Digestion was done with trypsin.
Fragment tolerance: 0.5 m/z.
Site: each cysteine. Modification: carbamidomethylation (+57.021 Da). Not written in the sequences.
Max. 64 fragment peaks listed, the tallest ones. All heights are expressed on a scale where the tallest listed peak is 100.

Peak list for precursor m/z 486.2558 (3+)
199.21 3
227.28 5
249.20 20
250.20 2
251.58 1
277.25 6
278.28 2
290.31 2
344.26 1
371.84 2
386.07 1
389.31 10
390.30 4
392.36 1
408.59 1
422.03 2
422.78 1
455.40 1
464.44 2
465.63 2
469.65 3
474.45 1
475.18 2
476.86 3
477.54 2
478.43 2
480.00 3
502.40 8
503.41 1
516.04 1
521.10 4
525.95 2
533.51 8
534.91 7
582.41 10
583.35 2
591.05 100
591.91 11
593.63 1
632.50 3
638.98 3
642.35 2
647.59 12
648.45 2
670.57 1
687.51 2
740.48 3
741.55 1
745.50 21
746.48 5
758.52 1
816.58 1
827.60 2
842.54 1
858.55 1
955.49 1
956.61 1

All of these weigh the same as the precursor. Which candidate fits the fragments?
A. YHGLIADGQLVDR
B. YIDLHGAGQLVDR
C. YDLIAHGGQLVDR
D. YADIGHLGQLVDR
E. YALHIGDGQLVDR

B. How many b and y ions does each candidate match? 12 for A, 20 for B, 15 for C, 13 for D and 12 for E.

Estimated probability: 99%
Annotated peaks:
249.20 a2
277.25 b2
389.31 y3
390.30 y3 isotope
476.86 y9++
478.43 b9++
502.40 y4
503.41 y4 isotope
525.95 b10-H2O++
533.51 y10++
534.91 b10++
591.05 y11++
647.59 y12++
687.51 y6
740.48 y7-H2O
741.55 y7-H2O isotope